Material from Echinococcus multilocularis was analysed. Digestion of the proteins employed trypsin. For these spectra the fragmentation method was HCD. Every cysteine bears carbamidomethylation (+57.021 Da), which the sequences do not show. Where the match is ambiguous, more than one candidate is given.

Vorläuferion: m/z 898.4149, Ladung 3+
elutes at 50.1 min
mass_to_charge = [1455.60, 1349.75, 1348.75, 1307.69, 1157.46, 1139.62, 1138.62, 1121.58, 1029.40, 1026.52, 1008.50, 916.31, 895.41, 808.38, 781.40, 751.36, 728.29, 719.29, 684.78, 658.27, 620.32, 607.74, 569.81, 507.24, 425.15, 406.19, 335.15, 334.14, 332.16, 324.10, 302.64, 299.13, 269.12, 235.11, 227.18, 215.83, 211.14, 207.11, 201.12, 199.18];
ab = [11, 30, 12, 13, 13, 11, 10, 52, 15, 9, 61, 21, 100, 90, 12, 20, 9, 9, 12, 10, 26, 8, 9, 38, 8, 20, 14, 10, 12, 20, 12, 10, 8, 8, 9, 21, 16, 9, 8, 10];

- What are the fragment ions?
  199.18 internal IL-CO, 201.12 internal LS, 227.18 internal IL, 324.10 b2, 335.15 y2, 406.19 y3, 425.15 b3, 507.24 y4, 620.32 y5, 751.36 y6, 808.38 y7, 895.41 y8, 916.31 b7, 1008.50 y9, 1029.40 b8, 1121.58 y10, 1157.46 b9, 1307.69 y12, 1455.60 b13-H2O

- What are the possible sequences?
  1. YCTFNDDIQGTASVILSGMLTACR	confident, 99%

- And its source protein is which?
  Malic enzyme (EmuJ_001145700, A0A068YNF1), residues 327 to 350.

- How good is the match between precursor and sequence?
  The m/z calculates to 898.4171, so the error is -2.5 ppm.